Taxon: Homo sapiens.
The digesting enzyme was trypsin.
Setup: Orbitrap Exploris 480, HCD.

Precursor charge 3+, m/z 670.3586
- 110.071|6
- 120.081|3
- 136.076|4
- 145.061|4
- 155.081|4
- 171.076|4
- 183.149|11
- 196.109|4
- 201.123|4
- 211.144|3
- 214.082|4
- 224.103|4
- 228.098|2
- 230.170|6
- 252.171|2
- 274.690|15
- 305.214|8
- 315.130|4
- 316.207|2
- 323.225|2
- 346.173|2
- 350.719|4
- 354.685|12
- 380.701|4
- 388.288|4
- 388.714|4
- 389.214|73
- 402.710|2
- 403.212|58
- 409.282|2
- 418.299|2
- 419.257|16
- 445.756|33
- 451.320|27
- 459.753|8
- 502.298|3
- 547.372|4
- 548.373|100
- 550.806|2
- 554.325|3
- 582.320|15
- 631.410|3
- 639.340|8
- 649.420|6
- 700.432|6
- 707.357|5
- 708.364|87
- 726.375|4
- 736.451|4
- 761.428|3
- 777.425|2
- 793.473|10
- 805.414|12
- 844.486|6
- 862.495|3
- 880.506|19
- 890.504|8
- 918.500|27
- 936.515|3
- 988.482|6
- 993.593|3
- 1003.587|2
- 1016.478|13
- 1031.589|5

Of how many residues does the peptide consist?
Peptide length = 13 residues.

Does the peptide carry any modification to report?
Yes; a TMTpro tag on the N-terminus, phosphorylation on S4 and a TMTpro tag on K13.

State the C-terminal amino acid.
Lysine, K.

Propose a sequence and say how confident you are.
[TMTpro]-NYGS[Phospho]PLISGSTPK[TMTpro] 0.99

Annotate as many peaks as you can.
548.373,y2
708.364,b4-H3PO4
918.500,b6-H3PO4
451.320,y1
880.506,y6
419.257,b1
274.690,y2^2
582.320,b2
1016.478,b6
805.414,b5-H3PO4
183.149,internal PL-CO
793.473,y5
305.214,whole tag
639.340,b3
649.420,y3
988.482,a6
1031.589,b7-H3PO4
736.451,y4
136.076,Imm-Y
145.061,internal SG
201.123,internal IS
554.325,a2
631.410,y3-H2O
862.495,y6-H2O
993.593,y7
211.144,internal PL
316.207,y3-H2O^2